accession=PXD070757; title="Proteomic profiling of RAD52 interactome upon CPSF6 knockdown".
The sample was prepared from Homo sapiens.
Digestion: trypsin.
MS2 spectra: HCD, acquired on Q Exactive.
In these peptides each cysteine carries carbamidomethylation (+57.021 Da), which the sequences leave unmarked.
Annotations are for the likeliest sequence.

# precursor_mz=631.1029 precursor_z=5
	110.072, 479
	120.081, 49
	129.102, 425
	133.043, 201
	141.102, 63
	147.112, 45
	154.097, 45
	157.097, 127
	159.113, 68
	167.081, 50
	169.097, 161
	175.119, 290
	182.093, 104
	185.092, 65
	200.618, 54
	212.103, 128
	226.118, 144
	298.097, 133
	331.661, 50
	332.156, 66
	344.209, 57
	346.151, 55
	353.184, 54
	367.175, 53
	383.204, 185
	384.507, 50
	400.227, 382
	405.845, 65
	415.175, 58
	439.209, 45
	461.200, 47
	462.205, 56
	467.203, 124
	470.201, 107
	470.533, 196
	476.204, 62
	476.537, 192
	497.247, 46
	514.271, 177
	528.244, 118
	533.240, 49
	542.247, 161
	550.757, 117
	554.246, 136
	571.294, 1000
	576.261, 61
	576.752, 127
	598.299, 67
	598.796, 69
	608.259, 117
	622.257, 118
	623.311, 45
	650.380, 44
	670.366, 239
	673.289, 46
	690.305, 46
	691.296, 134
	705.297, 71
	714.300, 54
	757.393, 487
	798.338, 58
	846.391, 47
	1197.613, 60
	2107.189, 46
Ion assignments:
| m/z | ion |
|---|---|
| 110.072 | imm(H) |
| 120.081 | imm(F) |
| 129.102 | int. VG-CO |
| 133.043 | imm(C(cam)) |
| 141.102 | int. PA-CO |
| 157.097 | int. VG |
| 167.081 | int. PS-H2O |
| 169.097 | int. PA |
| 175.119 | y1 |
| 182.093 | b2-H2O |
| 185.092 | int. PS |
| 200.618 | y3++ |
| 212.103 | int. PN |
| 226.118 | int. PQ |
| 298.097 | int. HC |
| 346.151 | b6-NH3++ |
| 353.184 | int. PSPA |
| 383.204 | y3-NH3 |
| 400.227 | y3 |
| 467.203 | b4-NH3 |
| 497.247 | y4-NH3 |
| 514.271 | y4 |
| 528.244 | int. PNTQS |
| 542.247 | b10-NH3++ |
| 550.757 | b10++ |
| 554.246 | b5-NH3 |
| 571.294 | y5 |
| 622.257 | b11-NH3++ |
| 670.366 | y6 |
| 690.305 | b6-H2O |
| 691.296 | b6-NH3 |
| 714.300 | b13-NH3++ |
| 757.393 | y7 |
| 798.338 | b15-NH3++ |
| 1197.613 | y11 |
Call: QAFHSHPGTHCPSPAVKDPNTQSVGNPQR, probability 0.90
Chemical formula: C133H203N45O43S
Theoretical neutral mass: 3150.4802 Da
Error: -0.7 ppm
Explained intensity: 75%
Precursor neutral mass: 3150.478 Da
Residues whose order the peaks leave open: Q1-H10, C11-D18, P19-Q22, P27-Q28